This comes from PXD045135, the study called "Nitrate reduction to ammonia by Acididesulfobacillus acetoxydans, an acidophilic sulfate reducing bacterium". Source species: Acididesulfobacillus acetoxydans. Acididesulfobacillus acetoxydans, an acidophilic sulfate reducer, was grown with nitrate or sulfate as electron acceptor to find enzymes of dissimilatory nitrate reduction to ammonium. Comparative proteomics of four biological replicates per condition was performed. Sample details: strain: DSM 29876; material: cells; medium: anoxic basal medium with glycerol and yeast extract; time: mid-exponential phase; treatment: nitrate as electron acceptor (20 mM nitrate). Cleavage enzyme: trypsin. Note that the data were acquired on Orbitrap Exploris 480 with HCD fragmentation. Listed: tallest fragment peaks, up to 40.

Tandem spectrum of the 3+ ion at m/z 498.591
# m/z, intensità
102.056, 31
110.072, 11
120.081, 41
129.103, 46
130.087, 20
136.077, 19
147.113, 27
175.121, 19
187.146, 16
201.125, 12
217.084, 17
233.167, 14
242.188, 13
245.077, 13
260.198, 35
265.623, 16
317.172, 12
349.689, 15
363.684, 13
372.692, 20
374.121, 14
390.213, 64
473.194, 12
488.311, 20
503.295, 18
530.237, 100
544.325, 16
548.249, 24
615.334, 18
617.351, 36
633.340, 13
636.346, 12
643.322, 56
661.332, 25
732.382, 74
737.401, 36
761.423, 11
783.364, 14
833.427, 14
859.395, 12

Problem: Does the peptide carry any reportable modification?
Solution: None to report.

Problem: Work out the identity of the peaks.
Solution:
a(1)	102.056
imm(F)	120.081
y(1)-H2O	129.103
y(1)-NH3	130.087
y(1)	147.113
int(TD)	217.084
y(2)-H2O	242.188
int(DE)	245.077
y(2)	260.198
b(4)-H2O²⁺	265.623
b(6)-H2O²⁺	372.692
int(DEE)	374.121
y(4)	488.311
b(4)-H2O	530.237
b(4)	548.249
y(5)	617.351
a(5)	633.340
b(5)-H2O	643.322
b(5)	661.332
y(6)	732.382
y(7)	833.427
b(7)-H2O	859.395

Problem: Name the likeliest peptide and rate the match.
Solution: EFRDLTDEEVLK (prob. 99%)